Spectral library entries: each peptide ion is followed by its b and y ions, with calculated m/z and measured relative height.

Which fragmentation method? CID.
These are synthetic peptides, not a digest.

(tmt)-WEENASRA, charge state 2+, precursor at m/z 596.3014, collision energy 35
246.156=20 "y2"
333.188=40 "y3"
388.680=80 "y7 2+"
404.225=80 "y4"
416.250=190 "b1"
518.268=480 "y5"
545.292=510 "b2"
551.778=1000 "b7 2+"
647.311=430 "y6"
674.335=440 "b3"
776.353=340 "y7"
788.378=280 "b4"
859.415=300 "b5"
946.447=200 "b6"

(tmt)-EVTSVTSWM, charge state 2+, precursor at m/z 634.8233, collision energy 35
336.138=379 "y2"
423.170=241 "y3"
458.281=379 "b2"
524.217=379 "y4"
559.329=172 "b3"
623.286=172 "y5"
646.361=69 "b4"
710.318=69 "y6"
745.429=655 "b5"
811.365=34 "y7"
846.477=689 "b6"
933.509=1000 "b7"
1119.588=69 "b8"

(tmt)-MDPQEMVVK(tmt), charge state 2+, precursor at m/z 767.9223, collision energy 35
361.211=90 "b1"
376.276=140 "y1"
475.344=170 "y2"
476.238=990 "b2"
574.413=70 "y3"
701.349=30 "b4"
705.453=110 "y4"
830.392=90 "b5"
834.496=40 "y5"
961.432=70 "b6"
962.554=40 "y6"
1059.607=1000 "y7"
1060.500=460 "b7"
1159.569=100 "b8"
1174.634=60 "y8"

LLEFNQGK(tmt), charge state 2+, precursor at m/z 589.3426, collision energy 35
227.175=20 "b2"
338.203=20 "y4 2+"
356.218=30 "b3"
376.276=140 "y1"
433.297=130 "y2"
476.258=50 "y6 2+"
503.286=20 "b4"
532.801=60 "y7 2+"
561.356=1000 "y3"
617.329=30 "b5"
675.399=50 "y4"
745.388=40 "b6"
802.409=40 "b7"
822.467=40 "y5"
951.510=20 "y6"